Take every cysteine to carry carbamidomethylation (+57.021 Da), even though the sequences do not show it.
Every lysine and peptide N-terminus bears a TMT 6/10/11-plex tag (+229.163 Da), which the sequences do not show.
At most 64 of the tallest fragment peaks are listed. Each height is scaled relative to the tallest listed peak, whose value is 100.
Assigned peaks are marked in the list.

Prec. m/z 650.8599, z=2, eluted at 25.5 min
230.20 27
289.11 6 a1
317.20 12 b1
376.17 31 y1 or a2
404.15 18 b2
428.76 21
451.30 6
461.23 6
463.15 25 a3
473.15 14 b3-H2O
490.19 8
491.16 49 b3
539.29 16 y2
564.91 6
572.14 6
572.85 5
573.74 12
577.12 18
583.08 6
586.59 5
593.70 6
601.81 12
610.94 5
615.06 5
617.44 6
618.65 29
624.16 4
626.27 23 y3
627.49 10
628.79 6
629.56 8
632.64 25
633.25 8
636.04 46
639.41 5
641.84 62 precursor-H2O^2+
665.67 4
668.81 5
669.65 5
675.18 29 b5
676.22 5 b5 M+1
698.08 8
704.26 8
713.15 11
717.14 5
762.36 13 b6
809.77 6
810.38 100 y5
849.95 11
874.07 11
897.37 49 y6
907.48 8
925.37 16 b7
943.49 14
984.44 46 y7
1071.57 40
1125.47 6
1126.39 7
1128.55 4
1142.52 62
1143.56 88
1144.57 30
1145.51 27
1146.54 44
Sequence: SSSPSSYK - 99%
Modified residues: only the fixed ones; Molecular formula: C51[13C]8H95N11[15N]2O19; Bond coverage: 6 of 7; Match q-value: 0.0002; Order taken from the database: P4-S5

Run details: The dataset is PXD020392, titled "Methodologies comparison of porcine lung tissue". Material from Sus scrofa domesticus was analysed. Experimental condition: material: lung tissue; tmt mix: control and hydrogen sulfide inhalation lung samples; fraction: fraction 4. Cleaved with trypsin. Acquired on Orbitrap Fusion Lumos with CID. Low-resolution MS/MS; allow 0.5 m/z on fragment masses.